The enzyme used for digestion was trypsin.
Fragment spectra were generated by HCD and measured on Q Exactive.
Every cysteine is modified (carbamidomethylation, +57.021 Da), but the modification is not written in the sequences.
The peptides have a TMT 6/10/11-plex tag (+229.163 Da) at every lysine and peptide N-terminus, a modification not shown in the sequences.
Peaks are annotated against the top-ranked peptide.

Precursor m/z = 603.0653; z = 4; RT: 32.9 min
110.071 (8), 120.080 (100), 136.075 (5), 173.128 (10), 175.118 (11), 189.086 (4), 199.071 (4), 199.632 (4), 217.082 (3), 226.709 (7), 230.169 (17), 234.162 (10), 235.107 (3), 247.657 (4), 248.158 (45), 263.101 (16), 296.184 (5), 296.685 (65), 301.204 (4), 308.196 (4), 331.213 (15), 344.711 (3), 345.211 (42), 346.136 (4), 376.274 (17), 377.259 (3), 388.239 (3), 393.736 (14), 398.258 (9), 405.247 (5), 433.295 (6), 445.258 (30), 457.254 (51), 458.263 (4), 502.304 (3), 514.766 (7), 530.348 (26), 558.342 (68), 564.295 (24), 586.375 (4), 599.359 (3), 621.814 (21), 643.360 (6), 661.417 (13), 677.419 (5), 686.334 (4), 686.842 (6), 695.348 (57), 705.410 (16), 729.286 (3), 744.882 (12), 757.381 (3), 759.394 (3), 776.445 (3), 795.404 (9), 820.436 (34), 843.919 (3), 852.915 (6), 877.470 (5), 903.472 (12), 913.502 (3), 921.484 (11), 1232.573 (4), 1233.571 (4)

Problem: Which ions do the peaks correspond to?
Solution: y1 +R 175.12 | y3 +KE 661.42 | y4 +D 776.45 | y5 +H 913.50 | y5++ 457.25 | y6++ +D 514.77 | y8++ +DV 621.81 | y9++ +F 695.35 | y10++ +V 744.88 | y11++ +T 795.40 | y12++ +D 852.92 | b1 +T 331.21 | b2 +G 388.24 | b3 +G 445.26 | b4 +L 558.34 | b5 +F 705.41 | b6 +D 820.44 | b7 +T 921.48 | y12-H2O++ 843.92 | b7-H2O 903.47 | a4 530.35 | a5 677.42 | int(DT-CO) 189.09 | int(DT-H2O) 199.07 | int(DT) 217.08 | int(FD-CO) 235.11 | int(FD) 263.10 | imm H 110.07 | imm F 120.08 | cleaved tag 230.17

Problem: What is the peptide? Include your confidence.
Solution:
1) TGGLFDTVFDVDHDKER (very strong, 99%)

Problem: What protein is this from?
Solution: Starch synthase 3, chloroplastic/amyloplastic (SS3, F4IAG2), residues 957 to 973; it is shared, with other genes numbering 4.

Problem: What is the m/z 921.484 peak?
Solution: mz=921.484; ion=b7; description=the first 7 residues (TGGLFDT), charge 1+

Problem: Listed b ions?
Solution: b1, b2, b3, b4, b5, b6 and b7.

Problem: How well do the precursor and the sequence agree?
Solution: The error is -2.4 ppm, given a calculated m/z of 603.0667.